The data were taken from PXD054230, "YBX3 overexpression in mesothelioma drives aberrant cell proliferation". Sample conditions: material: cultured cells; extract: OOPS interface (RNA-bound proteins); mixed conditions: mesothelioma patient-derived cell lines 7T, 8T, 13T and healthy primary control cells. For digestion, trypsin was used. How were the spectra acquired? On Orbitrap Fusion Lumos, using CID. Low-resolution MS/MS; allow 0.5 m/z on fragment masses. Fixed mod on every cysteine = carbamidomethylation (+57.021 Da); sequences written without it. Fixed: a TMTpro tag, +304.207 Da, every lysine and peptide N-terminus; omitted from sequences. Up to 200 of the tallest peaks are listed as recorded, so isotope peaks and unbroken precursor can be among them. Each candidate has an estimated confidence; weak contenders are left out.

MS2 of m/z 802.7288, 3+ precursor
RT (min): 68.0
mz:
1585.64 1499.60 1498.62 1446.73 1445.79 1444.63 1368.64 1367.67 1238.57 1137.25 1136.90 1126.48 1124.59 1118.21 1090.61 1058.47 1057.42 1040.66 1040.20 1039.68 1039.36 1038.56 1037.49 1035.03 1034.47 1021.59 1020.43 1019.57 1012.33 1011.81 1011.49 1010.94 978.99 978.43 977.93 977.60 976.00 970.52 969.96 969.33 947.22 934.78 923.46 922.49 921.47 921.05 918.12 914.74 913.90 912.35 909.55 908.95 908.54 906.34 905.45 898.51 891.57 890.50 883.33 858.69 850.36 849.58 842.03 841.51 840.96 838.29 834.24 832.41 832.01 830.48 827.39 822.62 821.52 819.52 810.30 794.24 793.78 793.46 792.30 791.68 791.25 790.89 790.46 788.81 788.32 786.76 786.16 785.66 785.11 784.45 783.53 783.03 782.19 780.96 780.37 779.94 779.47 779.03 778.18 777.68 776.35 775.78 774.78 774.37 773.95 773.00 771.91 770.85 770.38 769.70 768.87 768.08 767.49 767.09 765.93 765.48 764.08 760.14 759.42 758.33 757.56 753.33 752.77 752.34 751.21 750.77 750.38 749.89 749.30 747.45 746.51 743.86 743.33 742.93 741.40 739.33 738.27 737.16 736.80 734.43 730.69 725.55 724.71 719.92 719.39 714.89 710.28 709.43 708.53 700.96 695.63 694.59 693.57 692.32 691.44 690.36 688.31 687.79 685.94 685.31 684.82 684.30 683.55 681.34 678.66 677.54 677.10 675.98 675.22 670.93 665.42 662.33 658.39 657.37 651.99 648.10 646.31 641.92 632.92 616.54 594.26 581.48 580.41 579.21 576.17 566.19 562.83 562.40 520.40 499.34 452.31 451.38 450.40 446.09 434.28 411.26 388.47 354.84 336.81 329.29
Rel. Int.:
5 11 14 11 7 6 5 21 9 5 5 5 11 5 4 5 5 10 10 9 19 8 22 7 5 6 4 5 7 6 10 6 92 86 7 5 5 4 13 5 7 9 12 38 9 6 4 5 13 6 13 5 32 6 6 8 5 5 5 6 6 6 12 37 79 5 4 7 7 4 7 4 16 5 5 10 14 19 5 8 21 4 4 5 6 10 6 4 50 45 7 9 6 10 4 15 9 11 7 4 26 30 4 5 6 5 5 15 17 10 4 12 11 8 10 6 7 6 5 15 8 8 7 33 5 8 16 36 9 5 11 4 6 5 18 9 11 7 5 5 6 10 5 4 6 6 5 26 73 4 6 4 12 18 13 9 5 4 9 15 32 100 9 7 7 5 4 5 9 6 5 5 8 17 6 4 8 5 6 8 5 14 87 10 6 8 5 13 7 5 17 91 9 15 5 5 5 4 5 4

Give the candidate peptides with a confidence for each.
ECSAGLDSNEMSLQEK
ID confidence: 99%

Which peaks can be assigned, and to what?
y1+ (451.38), y1+ 13C (452.31), y2-H2O+ (562.40), y2+ (580.41), y2+ 13C (581.48), b2+ (594.26), b3+ (681.34), b10++ (684.30), y3-NH3+ (691.44), y3+ (708.53), y3+ 13C (709.43), y10++ (742.93), b11++ (749.89), b4+ (752.34), b12-H2O++ (784.45), b12++ (793.46), y4+ (821.52), y4+ 13C (822.62), b13-H2O++ (840.96), y5-H2O+ (890.50), y5+ (908.54), b14++ (913.90), b6+ (922.49), b6+ 13C (923.46), b15++ (978.43), y6-H2O+ (1021.59), b7+ (1037.49), b7+ 13C (1038.56), y6+ (1039.68), b8+ (1124.59), b9+ (1238.57), b10+ (1367.67), b10+ 13C (1368.64), b11+ (1498.62), b11+ 13C (1499.60), b12+ (1585.64)

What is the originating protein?
HEAT repeat-containing protein 3 (HEATR3, Q7Z4Q2), residues 133 to 148.

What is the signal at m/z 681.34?
The identity of the m/z 681.34 peak is b3+: the first 3 residues (ECS), charge 1+.

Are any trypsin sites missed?
None present.

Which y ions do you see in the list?
y1, y2, y3, y4, y5, y6 and y10.